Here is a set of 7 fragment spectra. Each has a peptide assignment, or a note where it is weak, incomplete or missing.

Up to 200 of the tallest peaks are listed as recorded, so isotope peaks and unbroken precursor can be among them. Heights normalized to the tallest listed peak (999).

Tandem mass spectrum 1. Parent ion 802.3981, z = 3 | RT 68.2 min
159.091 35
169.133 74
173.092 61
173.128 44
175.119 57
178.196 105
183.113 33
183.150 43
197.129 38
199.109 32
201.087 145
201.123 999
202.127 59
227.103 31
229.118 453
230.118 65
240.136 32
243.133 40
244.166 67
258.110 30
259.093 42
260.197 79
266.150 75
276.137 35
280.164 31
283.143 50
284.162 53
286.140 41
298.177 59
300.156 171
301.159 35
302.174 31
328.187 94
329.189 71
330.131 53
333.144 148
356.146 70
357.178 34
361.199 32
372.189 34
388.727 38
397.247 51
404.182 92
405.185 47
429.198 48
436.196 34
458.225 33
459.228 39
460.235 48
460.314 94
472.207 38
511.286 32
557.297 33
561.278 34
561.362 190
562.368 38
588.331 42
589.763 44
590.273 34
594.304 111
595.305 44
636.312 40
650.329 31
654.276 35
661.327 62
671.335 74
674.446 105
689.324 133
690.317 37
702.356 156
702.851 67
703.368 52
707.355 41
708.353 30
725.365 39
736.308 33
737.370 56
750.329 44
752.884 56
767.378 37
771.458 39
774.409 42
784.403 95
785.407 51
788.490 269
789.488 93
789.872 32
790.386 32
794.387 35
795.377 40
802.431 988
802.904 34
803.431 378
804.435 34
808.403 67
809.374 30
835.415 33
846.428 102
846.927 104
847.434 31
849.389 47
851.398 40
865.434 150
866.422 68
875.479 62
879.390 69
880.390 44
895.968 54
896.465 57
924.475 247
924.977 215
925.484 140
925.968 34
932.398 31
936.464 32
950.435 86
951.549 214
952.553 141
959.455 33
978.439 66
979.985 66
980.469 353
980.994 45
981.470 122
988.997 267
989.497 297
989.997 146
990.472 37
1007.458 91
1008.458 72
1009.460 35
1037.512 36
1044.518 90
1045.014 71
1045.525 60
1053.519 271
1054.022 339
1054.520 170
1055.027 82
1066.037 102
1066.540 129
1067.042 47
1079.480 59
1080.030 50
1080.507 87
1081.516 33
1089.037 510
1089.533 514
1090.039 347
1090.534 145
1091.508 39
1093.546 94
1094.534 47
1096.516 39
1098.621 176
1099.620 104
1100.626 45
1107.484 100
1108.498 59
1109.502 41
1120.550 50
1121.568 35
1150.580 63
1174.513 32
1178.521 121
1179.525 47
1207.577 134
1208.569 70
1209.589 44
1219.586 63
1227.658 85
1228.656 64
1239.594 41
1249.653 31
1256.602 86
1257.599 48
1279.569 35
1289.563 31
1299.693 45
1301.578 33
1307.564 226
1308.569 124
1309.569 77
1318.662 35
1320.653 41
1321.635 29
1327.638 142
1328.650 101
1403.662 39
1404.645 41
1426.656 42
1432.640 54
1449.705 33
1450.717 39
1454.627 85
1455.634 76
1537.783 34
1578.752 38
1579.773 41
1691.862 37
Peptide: no peptide assigned

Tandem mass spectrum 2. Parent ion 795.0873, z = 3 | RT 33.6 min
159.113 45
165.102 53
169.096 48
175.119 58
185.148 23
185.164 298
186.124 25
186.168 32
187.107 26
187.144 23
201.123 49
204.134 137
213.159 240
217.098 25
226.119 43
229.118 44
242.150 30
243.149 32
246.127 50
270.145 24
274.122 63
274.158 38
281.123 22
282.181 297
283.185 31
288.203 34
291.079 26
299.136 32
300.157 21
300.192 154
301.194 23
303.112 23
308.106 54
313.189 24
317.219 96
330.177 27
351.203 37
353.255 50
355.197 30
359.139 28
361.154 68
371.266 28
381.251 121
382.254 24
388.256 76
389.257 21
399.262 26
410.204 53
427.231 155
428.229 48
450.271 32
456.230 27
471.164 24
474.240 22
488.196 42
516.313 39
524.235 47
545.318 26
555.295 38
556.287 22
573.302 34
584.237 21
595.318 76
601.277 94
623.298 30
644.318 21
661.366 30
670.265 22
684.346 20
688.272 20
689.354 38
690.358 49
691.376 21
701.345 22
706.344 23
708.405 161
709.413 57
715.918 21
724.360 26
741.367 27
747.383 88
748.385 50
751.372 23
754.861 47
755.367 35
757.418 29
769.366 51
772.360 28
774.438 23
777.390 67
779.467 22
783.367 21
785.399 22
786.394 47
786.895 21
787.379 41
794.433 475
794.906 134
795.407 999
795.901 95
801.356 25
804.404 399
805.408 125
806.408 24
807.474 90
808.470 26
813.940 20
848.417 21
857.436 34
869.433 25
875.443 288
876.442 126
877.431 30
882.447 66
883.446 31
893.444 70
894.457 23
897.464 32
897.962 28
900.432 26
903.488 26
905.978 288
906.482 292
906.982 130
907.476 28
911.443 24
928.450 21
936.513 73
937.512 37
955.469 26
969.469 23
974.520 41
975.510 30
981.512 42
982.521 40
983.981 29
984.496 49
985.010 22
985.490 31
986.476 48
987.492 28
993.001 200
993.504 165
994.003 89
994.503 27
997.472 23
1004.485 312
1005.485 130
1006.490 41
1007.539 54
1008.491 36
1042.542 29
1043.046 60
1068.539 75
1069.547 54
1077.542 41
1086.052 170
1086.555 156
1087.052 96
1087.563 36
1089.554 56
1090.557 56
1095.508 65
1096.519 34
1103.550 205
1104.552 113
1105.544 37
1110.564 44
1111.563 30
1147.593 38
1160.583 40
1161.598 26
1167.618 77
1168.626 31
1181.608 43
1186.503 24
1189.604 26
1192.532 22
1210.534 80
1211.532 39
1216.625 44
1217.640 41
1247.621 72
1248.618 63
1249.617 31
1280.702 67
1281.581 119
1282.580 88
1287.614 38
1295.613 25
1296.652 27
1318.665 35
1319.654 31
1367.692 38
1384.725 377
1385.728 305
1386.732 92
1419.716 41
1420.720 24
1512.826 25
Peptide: VLSVC[Carbamidomethyl]PSNKPAIVEAGGM[Carbamidomethyl]QALGK
Assignment confidence: long shot
Could also be: VLSVC[Carbamidomethyl]PSNKPAIVE[Carbamidomethyl]AGGMQALGK (long shot)
Peak assignments (top candidate):
m/z 159.113: y(3) 2+
m/z 185.164: a(2)
m/z 186.124: y(2)-H2O
m/z 186.168: a(2) iso1
m/z 187.107: y(2)-NH3
m/z 204.134: y(2)
m/z 213.159: b(2)
m/z 242.150: internal ALG
m/z 281.123: internal PSN-H2O
m/z 282.181: b(3)-H2O
m/z 283.185: b(3)-H2O iso1
m/z 299.136: internal PSN
m/z 300.157: internal VEA
m/z 300.192: b(3)
m/z 301.194: b(3) iso1
m/z 303.112: internal GGM[Carbamidomethyl]
m/z 313.189: internal QAL
m/z 317.219: y(3)
m/z 330.177: internal SNK
m/z 371.266: a(4)
m/z 381.251: b(4)-H2O
m/z 382.254: b(4)-H2O iso1
m/z 388.256: y(4)
m/z 389.257: y(4) iso1
m/z 399.262: b(4)
m/z 427.231: internal PSNK
m/z 516.313: y(5)
m/z 595.318: internal PSNKPA
m/z 984.496: y(19)-NH3 2+
m/z 993.001: y(19) 2+
m/z 993.504: y(19) 2+ iso1
m/z 994.003: y(19) 2+ iso2
m/z 994.503: y(19) 2+ iso3
m/z 1042.542: y(20) 2+
m/z 1043.046: y(20) 2+ iso1
m/z 1077.542: y(21)-NH3 2+
m/z 1086.052: y(21) 2+
m/z 1086.555: y(21) 2+ iso1
m/z 1087.052: y(21) 2+ iso2
m/z 1087.563: y(21) 2+ iso3
m/z 1110.564: b(22)-NH3 2+

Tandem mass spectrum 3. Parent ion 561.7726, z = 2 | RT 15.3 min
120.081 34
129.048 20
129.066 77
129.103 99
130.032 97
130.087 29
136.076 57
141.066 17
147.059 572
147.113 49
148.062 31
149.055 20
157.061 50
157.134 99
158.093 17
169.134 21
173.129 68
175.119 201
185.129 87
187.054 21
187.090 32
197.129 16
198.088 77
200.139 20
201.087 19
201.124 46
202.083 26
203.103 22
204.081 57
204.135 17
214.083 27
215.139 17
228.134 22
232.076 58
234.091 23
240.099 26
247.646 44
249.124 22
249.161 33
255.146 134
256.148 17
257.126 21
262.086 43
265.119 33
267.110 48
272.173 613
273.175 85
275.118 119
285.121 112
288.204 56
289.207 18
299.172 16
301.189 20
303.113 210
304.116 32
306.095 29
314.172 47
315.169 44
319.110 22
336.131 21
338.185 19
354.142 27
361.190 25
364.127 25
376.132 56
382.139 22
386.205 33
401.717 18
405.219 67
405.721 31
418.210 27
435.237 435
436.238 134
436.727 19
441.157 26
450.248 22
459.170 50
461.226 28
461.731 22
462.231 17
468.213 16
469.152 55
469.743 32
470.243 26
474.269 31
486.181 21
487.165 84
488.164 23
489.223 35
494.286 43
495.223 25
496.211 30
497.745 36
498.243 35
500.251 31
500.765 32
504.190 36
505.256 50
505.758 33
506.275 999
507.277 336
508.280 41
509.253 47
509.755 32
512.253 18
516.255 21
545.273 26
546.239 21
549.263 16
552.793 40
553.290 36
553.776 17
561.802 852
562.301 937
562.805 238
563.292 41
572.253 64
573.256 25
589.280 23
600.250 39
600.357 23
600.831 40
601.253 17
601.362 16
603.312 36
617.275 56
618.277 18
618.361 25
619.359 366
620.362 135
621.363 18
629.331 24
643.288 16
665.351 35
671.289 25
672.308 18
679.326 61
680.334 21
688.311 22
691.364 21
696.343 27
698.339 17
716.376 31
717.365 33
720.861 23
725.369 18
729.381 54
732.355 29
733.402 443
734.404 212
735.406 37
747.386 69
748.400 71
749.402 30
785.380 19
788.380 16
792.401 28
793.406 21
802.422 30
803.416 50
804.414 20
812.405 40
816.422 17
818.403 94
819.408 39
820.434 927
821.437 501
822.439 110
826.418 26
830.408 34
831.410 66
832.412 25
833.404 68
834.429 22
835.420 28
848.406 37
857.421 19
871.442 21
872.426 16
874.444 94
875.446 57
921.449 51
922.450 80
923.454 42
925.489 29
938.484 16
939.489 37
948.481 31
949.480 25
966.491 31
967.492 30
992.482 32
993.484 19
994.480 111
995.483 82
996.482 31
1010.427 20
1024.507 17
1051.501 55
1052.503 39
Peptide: AGC[Propionamide]SNIAYPR
Assignment confidence: very likely
Modifications: propionamide on C3; Molecular formula: C47H75N15O15S; Monoisotopic mass: 1121.5288 Da; Mass error: +1.7 ppm; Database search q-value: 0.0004
Peak assignments:
m/z 129.066: b(2)
m/z 136.076: imm Y
m/z 157.134: internal IA-CO
m/z 158.093: y(1)-NH3
m/z 175.119: y(1)
m/z 185.129: internal IA
m/z 200.139: internal NI-CO
m/z 202.083: internal SN
m/z 204.081: internal GC[Propionamide]-CO
m/z 228.134: internal NI
m/z 232.076: internal GC[Propionamide]
m/z 234.091: internal C[Propionamide]S-CO
m/z 255.146: y(2)-NH3
m/z 256.148: y(2)-NH3 iso1
m/z 262.086: internal C[Propionamide]S
m/z 272.173: y(2)
m/z 273.175: y(2) iso1
m/z 275.118: a(3)
m/z 299.172: internal NIA
m/z 303.113: b(3)
m/z 304.116: b(3) iso1
m/z 315.169: internal SNI
m/z 319.110: internal GC[Propionamide]S
m/z 376.132: internal C[Propionamide]SN
m/z 386.205: internal SNIA
m/z 401.717: y(7)-H2O 2+
m/z 418.210: y(3)-NH3
m/z 435.237: y(3)
m/z 436.238: y(3) iso1
m/z 486.181: b(5)-H2O
m/z 487.165: b(5)-NH3
m/z 488.164: b(5)-NH3 iso1
m/z 497.745: y(8) 2+
m/z 498.243: y(8) 2+ iso1
m/z 504.190: b(5)
m/z 506.275: y(4)
m/z 507.277: y(4) iso1
m/z 508.280: y(4) iso2
m/z 589.280: a(6)
m/z 600.250: b(6)-NH3
m/z 601.253: b(6)-NH3 iso1
m/z 617.275: b(6)
m/z 618.277: b(6) iso1
m/z 619.359: y(5)
m/z 620.362: y(5) iso1
m/z 621.363: y(5) iso2
m/z 671.289: b(7)-NH3
m/z 688.311: b(7)
m/z 716.376: y(6)-NH3
m/z 733.402: y(6)
m/z 734.404: y(6) iso1
m/z 735.406: y(6) iso2
m/z 802.422: y(7)-H2O
m/z 803.416: y(7)-NH3
m/z 804.414: y(7)-NH3 iso1
m/z 820.434: y(7)
m/z 821.437: y(7) iso1
m/z 822.439: y(7) iso2
m/z 994.480: y(8)
m/z 995.483: y(8) iso1
m/z 996.482: y(8) iso2
m/z 1051.501: y(9)
m/z 1052.503: y(9) iso1

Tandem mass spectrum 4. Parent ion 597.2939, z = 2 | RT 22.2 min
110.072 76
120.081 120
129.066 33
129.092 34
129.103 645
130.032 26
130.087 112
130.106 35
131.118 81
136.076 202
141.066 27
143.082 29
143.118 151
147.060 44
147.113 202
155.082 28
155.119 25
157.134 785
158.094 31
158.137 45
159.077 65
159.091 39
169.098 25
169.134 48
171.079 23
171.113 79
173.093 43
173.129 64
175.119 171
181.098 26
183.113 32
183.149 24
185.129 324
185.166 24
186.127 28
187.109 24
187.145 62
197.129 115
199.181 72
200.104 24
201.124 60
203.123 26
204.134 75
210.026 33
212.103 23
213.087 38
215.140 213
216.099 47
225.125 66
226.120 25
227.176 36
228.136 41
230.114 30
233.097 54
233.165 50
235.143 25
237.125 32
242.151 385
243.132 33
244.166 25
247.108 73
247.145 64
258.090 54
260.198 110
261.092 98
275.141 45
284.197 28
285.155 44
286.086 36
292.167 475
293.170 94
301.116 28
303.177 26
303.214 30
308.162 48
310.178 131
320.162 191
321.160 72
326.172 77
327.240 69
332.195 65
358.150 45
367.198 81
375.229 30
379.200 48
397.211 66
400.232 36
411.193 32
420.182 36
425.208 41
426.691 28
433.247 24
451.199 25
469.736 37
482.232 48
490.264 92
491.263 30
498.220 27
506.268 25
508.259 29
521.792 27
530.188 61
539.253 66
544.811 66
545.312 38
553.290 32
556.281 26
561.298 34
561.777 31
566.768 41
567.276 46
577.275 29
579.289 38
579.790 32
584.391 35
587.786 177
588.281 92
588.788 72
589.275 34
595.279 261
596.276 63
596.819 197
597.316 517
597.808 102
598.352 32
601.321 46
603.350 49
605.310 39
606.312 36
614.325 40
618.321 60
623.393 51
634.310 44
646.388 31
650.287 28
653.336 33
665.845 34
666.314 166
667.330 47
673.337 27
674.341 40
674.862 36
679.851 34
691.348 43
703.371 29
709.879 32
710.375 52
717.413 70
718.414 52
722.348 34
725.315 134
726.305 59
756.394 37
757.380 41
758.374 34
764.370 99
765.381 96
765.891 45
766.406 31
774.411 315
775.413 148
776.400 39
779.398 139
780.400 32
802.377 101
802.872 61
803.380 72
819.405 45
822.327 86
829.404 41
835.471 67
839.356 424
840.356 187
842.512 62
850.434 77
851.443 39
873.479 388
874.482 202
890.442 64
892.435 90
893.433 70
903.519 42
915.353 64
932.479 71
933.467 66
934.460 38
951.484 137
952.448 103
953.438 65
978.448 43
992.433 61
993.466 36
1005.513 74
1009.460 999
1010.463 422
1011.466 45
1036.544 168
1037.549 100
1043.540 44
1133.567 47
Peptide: ALGLNE[Carbamidomethyl]NDYK
Assignment confidence: likely
Could also be: ALGLNEND[Carbamidomethyl]YK (long shot)
Peak assignments (top candidate):
m/z 129.103: y(1)-H2O
m/z 130.087: y(1)-NH3
m/z 130.106: y(1)-H2O iso1
m/z 136.076: imm Y
m/z 147.113: y(1)
m/z 157.134: a(2)
m/z 158.137: a(2) iso1
m/z 185.129: b(2)
m/z 242.151: b(3)
m/z 284.197: internal LGL
m/z 285.155: internal GLN
m/z 292.167: y(2)-H2O
m/z 293.170: y(2)-H2O iso1
m/z 310.178: y(2)
m/z 420.182: y(6) 2+
m/z 425.208: y(3)
m/z 530.188: internal NE[Carbamidomethyl]ND
m/z 539.253: y(4)
m/z 561.777: y(9) 2+
m/z 725.315: y(5)
m/z 822.327: y(6)-NH3
m/z 839.356: y(6)
m/z 840.356: y(6) iso1
m/z 952.448: y(7)
m/z 992.433: y(8)-NH3
m/z 1009.460: y(8)
m/z 1010.463: y(8) iso1
m/z 1011.466: y(8) iso2

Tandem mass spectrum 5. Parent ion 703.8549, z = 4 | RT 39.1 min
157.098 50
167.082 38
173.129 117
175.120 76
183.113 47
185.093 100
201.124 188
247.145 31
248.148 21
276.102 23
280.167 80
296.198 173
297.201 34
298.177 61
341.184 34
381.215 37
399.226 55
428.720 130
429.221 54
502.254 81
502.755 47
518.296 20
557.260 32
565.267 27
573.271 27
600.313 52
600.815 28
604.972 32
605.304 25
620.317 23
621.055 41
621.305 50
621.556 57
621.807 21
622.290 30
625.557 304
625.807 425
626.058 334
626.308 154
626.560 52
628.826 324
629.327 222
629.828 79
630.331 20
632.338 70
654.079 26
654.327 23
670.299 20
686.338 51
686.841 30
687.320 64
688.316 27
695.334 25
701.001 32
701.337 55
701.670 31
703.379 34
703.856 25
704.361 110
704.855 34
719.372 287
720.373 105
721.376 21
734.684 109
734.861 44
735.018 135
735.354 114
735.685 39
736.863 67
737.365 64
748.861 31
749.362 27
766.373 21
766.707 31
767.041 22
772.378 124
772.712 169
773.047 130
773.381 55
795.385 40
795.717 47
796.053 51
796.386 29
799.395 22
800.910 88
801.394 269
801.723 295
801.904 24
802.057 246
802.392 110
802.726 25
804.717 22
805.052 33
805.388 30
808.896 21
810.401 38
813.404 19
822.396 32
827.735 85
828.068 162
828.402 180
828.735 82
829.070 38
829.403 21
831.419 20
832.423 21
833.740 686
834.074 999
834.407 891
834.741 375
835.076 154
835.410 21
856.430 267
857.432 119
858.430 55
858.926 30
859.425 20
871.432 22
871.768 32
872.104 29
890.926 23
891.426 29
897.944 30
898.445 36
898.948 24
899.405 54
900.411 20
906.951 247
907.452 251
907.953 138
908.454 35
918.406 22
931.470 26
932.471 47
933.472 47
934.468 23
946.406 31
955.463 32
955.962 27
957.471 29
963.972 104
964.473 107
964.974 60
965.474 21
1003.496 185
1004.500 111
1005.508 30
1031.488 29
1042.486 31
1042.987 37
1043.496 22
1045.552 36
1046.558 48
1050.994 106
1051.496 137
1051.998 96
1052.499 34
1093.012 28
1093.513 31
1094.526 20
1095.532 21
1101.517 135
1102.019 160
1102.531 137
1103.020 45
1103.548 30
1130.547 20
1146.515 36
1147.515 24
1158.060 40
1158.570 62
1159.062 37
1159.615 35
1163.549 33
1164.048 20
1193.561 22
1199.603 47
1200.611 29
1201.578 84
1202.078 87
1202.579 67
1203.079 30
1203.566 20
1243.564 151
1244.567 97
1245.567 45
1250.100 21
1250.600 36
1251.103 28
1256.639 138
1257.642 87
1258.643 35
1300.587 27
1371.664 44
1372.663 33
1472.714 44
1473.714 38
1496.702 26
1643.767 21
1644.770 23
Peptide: LSIPSLTC[Propionamide]NPDKTDGPVFHSNTLER
Assignment confidence: very likely
Modifications: propionamide on C8; Molecular formula: C121H194N34O41S; Monoisotopic mass: 2811.3861 Da; Mass error: +1.5 ppm; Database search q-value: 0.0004
Peak assignments:
m/z 157.098: internal PS-CO
m/z 167.082: internal PS-H2O
m/z 173.129: a(2)
m/z 175.120: y(1)
m/z 183.113: b(2)-H2O
m/z 185.093: internal PS
m/z 201.124: b(2)
m/z 247.145: internal VF
m/z 276.102: internal TC[Propionamide]
m/z 280.167: internal SIP-H2O
m/z 296.198: b(3)-H2O
m/z 297.201: b(3)-H2O iso1
m/z 298.177: internal SIP
m/z 341.184: internal PDK
m/z 399.226: internal PSLT
m/z 428.720: y(7) 2+
m/z 429.221: y(7) 2+ iso1
m/z 502.254: y(8) 2+
m/z 502.755: y(8) 2+ iso1
m/z 518.296: y(4)
m/z 557.260: internal PDKTD
m/z 573.271: internal PSLTC[Propionamide]
m/z 600.313: y(10) 2+
m/z 600.815: y(10) 2+ iso1
m/z 604.972: y(16) 3+
m/z 605.304: y(16) 3+ iso1
m/z 620.317: y(11)-NH3 2+
m/z 625.557: y(22) 4+
m/z 625.807: y(22) 4+ iso1
m/z 626.058: y(22) 4+ iso2
m/z 626.308: y(22) 4+ iso3
m/z 628.826: y(11) 2+
m/z 629.327: y(11) 2+ iso1
m/z 629.828: y(11) 2+ iso2
m/z 630.331: y(11) 2+ iso3
m/z 632.338: y(5)
m/z 686.338: y(12) 2+
m/z 686.841: y(12) 2+ iso1
m/z 687.320: internal PSLTC[Propionamide]N
m/z 701.001: y(18) 3+
m/z 701.337: y(18) 3+ iso1
m/z 701.670: y(18) 3+ iso2
m/z 703.856: prec 4+
m/z 719.372: y(6)
m/z 720.373: y(6) iso1
m/z 721.376: y(6) iso2
m/z 734.684: y(19) 3+
m/z 735.018: y(19) 3+ iso1
m/z 735.354: y(19) 3+ iso2
m/z 735.685: y(19) 3+ iso3
m/z 736.863: y(13) 2+
m/z 737.365: y(13) 2+ iso1
m/z 772.378: y(20) 3+
m/z 772.712: y(20) 3+ iso1
m/z 773.047: y(20) 3+ iso2
m/z 773.381: y(20) 3+ iso3
m/z 799.395: b(22) 3+
m/z 800.910: y(14) 2+
m/z 801.394: y(21) 3+
m/z 801.723: y(21) 3+ iso1
m/z 802.057: y(21) 3+ iso2
m/z 802.392: y(21) 3+ iso3
m/z 833.740: y(22) 3+
m/z 834.074: y(22) 3+ iso1
m/z 834.407: y(22) 3+ iso2
m/z 834.741: y(22) 3+ iso3
m/z 856.430: y(7)
m/z 857.432: y(7) iso1
m/z 858.430: y(7) iso2
m/z 871.432: y(23) 3+
m/z 871.768: y(23) 3+ iso1
m/z 872.104: y(23) 3+ iso2
m/z 897.944: y(16)-H2O 2+
m/z 898.445: y(16)-H2O 2+ iso1
m/z 898.948: y(16)-H2O 2+ iso2
m/z 906.951: y(16) 2+
m/z 907.452: y(16) 2+ iso1
m/z 907.953: y(16) 2+ iso2
m/z 908.454: y(16) 2+ iso3
m/z 955.463: y(17)-NH3 2+
m/z 955.962: y(17)-NH3 2+ iso1
m/z 963.972: y(17) 2+
m/z 964.473: y(17) 2+ iso1
m/z 964.974: y(17) 2+ iso2
m/z 965.474: y(17) 2+ iso3
m/z 1003.496: y(8)
m/z 1004.500: y(8) iso1
m/z 1005.508: y(8) iso2
m/z 1042.486: y(18)-NH3 2+
m/z 1042.987: y(18)-NH3 2+ iso1
m/z 1043.496: y(18)-NH3 2+ iso2
m/z 1050.994: y(18) 2+
m/z 1051.496: y(18) 2+ iso1
m/z 1051.998: y(18) 2+ iso2
m/z 1052.499: y(18) 2+ iso3
m/z 1093.012: y(19)-NH3 2+
m/z 1093.513: y(19)-NH3 2+ iso1
m/z 1101.517: y(19) 2+
m/z 1102.019: y(19) 2+ iso1
m/z 1158.060: y(20) 2+
m/z 1158.570: y(20) 2+ iso1
m/z 1159.062: y(20) 2+ iso2
m/z 1201.578: y(21) 2+
m/z 1202.078: y(21) 2+ iso1
m/z 1202.579: y(21) 2+ iso2
m/z 1203.079: y(21) 2+ iso3
m/z 1250.100: y(22) 2+
m/z 1250.600: y(22) 2+ iso1
m/z 1251.103: y(22) 2+ iso2
m/z 1256.639: y(11)
m/z 1257.642: y(11) iso1
m/z 1258.643: y(11) iso2
m/z 1371.664: y(12)
m/z 1372.663: y(12) iso1
m/z 1472.714: y(13)
m/z 1473.714: y(13) iso1

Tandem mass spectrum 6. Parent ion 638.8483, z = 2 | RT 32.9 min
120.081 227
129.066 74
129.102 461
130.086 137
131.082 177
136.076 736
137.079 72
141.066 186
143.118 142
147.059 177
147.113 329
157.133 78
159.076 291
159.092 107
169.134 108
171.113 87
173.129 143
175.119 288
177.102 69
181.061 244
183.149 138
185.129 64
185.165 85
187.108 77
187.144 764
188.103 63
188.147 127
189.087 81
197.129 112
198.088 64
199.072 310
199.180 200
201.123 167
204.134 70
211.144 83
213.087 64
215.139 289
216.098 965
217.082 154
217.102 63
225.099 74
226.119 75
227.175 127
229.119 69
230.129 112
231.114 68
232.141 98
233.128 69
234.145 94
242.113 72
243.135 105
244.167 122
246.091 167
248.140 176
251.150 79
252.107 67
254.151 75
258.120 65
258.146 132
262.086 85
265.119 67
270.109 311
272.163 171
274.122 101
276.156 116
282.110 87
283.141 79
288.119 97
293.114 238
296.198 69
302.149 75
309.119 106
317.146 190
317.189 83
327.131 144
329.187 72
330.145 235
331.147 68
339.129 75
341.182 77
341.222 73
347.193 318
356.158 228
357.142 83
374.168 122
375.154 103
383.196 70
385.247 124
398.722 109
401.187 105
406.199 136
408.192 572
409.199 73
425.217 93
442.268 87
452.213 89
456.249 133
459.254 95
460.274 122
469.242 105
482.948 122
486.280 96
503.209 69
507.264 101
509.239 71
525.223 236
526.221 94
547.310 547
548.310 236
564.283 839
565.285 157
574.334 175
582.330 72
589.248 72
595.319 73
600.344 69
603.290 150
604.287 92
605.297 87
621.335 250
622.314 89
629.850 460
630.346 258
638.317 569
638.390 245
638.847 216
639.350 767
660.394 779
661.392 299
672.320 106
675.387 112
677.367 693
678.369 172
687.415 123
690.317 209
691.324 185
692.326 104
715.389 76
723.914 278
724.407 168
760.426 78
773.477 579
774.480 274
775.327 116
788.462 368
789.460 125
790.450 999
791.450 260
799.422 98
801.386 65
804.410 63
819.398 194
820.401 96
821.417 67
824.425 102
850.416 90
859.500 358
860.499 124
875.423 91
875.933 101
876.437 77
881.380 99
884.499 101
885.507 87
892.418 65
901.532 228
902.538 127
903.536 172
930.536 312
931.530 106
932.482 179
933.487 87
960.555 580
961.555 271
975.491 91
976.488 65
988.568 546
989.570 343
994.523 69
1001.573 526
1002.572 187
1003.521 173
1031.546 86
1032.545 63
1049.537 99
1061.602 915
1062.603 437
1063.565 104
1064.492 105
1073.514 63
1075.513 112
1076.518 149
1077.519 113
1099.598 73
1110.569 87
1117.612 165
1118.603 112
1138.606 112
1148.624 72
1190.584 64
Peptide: SQTGILLGVC[Propionamide]SK
Assignment confidence: very likely
Modifications: propionamide on C10; Molecular formula: C54H97N15O18S; Monoisotopic mass: 1275.6857 Da; Mass error: -2.8 ppm; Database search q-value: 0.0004
Peak assignments:
m/z 129.102: y(1)-H2O
m/z 130.086: y(1)-NH3
m/z 147.113: y(1)
m/z 188.103: a(2)
m/z 198.088: b(2)-H2O
m/z 199.072: b(2)-NH3
m/z 216.098: b(2)
m/z 217.102: b(2) iso1
m/z 234.145: y(2)
m/z 254.151: internal TGI-H2O
m/z 272.163: internal TGI
m/z 317.146: b(3)
m/z 331.147: internal GVC[Propionamide]
m/z 356.158: b(4)-H2O
m/z 357.142: b(4)-NH3
m/z 374.168: b(4)
m/z 385.247: internal TGIL
m/z 408.192: y(3)
m/z 409.199: y(3) iso1
m/z 469.242: b(5)-H2O
m/z 507.264: y(4)
m/z 564.283: y(5)
m/z 565.285: y(5) iso1
m/z 582.330: b(6)-H2O
m/z 629.850: prec-H2O 2+
m/z 630.346: prec-H2O 2+ iso1
m/z 677.367: y(6)
m/z 678.369: y(6) iso1
m/z 790.450: y(7)
m/z 791.450: y(7) iso1
m/z 903.536: y(8)
m/z 960.555: y(9)
m/z 961.555: y(9) iso1
m/z 1061.602: y(10)
m/z 1062.603: y(10) iso1

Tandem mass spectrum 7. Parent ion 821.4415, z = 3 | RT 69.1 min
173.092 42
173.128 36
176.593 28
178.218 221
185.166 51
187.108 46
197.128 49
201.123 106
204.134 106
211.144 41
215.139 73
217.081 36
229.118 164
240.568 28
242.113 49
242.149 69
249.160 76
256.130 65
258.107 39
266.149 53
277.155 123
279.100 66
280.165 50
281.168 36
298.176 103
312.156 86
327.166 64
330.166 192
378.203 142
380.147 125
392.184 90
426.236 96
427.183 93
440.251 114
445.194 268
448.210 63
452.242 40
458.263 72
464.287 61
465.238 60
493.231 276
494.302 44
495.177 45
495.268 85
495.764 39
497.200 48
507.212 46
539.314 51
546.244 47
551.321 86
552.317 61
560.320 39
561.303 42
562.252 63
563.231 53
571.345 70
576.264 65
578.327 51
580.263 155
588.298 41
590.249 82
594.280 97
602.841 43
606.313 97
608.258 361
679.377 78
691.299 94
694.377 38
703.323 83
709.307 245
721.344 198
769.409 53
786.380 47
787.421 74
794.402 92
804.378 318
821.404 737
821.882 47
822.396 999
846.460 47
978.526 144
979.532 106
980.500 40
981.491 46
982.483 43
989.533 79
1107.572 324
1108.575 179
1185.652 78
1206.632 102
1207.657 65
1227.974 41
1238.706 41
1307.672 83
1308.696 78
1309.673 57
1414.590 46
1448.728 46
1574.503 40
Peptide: unknown

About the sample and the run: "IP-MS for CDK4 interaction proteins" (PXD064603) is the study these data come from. In terms of species, the sample is from Homo sapiens. Experimental condition: strain: HEK-293T; material: cells; genotype: Flag empty vector; treatment: anti-Flag immunoprecipitation; time: 48 h after transfection; extract: Flag M2-agarose pull-down, SDS-PAGE. Digestion was done with trypsin. For these measurements the instrument was Orbitrap Fusion Lumos and fragmentation was done by HCD.